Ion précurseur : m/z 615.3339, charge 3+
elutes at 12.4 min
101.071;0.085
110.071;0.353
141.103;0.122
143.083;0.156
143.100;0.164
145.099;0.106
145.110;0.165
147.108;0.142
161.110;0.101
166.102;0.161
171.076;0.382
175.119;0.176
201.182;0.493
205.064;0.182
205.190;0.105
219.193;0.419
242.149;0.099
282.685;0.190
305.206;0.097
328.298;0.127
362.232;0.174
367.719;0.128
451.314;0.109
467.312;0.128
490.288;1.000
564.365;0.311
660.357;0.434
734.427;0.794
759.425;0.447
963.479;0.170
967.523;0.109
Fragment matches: {"101.07": "imm Q", "171.08": "internal P[+15.9949]G", "205.06": "internal M[+15.9949]G", "282.69": "y2++", "362.23": "b1", "367.72": "y4++", "451.31": "y1", "490.29": "b2", "564.37": "y2", "660.36": "b4", "734.43": "y4", "759.43": "b5", "963.48": "b7"}
Suggested sequence: [+304.2054]-GQP[+15.9949]GVM[+15.9949]GFP[+15.9949]GP[+15.9949]K[+304.2054] - leaning
Measured neutral mass: 1842.980 Da

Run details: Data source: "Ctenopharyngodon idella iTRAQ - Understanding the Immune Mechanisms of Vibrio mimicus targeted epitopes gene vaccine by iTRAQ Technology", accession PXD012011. The sample was sourced from Ctenopharyngodon idella. Grass carp were immunised with a targeted-epitope gene vaccine against Vibrio mimicus and the host proteome was compared with a control using iTRAQ labelling. The samples were the same as those used for RNA sequencing. Digest: trypsin. Analysis was carried out on Q Exactive.